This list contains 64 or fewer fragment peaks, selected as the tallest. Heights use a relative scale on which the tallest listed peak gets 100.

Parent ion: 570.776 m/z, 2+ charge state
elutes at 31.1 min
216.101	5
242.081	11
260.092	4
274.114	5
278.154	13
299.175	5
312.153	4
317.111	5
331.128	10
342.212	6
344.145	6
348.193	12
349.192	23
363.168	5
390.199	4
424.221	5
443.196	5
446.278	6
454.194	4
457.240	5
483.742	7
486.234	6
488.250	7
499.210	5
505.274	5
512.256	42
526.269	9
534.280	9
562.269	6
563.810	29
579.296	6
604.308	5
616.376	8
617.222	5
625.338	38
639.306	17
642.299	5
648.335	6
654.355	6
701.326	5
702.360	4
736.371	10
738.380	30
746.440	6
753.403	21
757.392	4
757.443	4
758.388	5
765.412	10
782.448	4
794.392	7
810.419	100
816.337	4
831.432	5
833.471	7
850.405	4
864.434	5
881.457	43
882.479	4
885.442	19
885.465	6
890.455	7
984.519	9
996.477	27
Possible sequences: {"GSDAGQLYAMK": "99%"}
PTMs: none; Calculated monoisotopic mass: 1139.5281 Da; Explained intensity: 51%; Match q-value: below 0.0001; From protein: Ribosomal protein S6 kinase alpha-2 (RPS6KA2, Q15349); Species: Homo sapiens; Order not shown by the fragments: G1-S2, M10-K11
Interpreted peaks:
m/z 278.154: y2
m/z 349.192: y3
m/z 512.256: y4
m/z 625.338: y5
m/z 753.403: y6
m/z 810.419: y7
m/z 881.457: y8
m/z 996.477: y9
m/z 260.092: b3
m/z 331.128: b4
m/z 736.371: y6-NH3
m/z 864.434: y8-NH3
m/z 242.081: b3-H2O
m/z 562.269: precursor-NH3^2
m/z 348.193: int LYA

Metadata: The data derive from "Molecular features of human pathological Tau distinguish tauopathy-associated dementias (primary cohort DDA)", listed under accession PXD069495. Taxonomy: Homo sapiens. Sample details: material: cerebral cortex; clinical group: Alzheimer disease; extract: sarkosyl-insoluble fraction. The protein sample was treated with trypsin for digestion. The instrument used was timsTOF Pro.